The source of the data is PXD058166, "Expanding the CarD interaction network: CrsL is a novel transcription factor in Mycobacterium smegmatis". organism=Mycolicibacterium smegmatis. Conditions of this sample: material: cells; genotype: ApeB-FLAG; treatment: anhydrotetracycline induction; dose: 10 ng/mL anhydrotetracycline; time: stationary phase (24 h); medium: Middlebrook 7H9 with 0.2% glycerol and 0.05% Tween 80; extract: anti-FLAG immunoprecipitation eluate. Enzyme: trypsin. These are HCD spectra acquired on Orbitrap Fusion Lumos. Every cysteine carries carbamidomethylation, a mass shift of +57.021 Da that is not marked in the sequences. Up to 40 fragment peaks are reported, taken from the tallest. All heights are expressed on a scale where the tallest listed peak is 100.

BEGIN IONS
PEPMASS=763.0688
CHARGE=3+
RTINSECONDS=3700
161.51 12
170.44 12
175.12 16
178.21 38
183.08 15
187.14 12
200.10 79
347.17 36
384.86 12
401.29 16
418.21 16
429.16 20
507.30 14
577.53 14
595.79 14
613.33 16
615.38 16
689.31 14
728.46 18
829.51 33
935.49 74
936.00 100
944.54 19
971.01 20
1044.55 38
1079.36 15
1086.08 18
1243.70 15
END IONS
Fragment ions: {"175.12": "y1", "183.08": "b2-NH3", "200.10": "b2", "347.17": "b3", "401.29": "y3", "418.21": "b4", "429.16": "int. PSED", "615.38": "y5", "728.46": "y6", "829.51": "y7", "935.49": "y17^2", "936.00": "y17^2+i", "944.54": "y8", "971.01": "y18^2", "1044.55": "y19^2"}
First choice: AQFAPSEDKAANLDTIVDLLR - fairly confident
Formula: C100H163N27O34; Theoretical neutral mass: 2286.1856 Da; Error: -0.4 ppm; Intensity explained: 71%; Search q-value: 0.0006; From protein: Nitrilase/cyanide hydratase and apolipoprotein N-acyltransferase (MSMEG_3347, A0QXL6); Measured neutral mass: 2286.185 Da